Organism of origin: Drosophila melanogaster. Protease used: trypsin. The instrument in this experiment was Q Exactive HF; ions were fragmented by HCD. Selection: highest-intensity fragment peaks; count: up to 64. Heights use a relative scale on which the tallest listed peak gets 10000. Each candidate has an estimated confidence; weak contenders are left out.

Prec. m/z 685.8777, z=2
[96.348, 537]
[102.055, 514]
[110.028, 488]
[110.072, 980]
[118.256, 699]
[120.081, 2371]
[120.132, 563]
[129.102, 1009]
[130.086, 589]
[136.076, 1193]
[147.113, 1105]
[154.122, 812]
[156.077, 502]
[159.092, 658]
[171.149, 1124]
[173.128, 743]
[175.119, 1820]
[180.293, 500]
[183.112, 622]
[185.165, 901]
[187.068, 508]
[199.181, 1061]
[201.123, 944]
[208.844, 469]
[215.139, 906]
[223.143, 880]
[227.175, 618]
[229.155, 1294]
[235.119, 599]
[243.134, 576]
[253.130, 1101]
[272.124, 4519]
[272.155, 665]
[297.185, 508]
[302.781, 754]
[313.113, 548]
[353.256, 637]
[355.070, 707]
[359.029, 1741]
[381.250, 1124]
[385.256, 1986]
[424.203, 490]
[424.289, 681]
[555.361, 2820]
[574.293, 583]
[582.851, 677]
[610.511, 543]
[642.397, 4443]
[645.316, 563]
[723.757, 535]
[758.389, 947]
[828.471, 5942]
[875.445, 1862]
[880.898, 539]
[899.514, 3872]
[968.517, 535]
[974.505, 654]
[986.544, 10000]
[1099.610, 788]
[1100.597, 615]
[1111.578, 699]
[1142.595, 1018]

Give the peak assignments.
| m/z | ion |
|---|---|
| 229.16 | y2 |
| 385.26 | y3 |
| 555.36 | y5 |
| 642.40 | y6 |
| 828.47 | y7 |
| 899.51 | y8 |
| 986.54 | y9 |
| 272.12 | b3 |
| 1142.60 | b11 |
| 173.13 | int(LS-CO) |
| 183.11 | int(LS-H2O) |
| 201.12 | int(LS) |
| 159.09 | imm(W) |

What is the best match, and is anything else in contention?
GDVLSAWSGIRPL, very high

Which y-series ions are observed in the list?
y2, y3, y5, y6, y7, y8 and y9.

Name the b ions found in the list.
b3 and b11.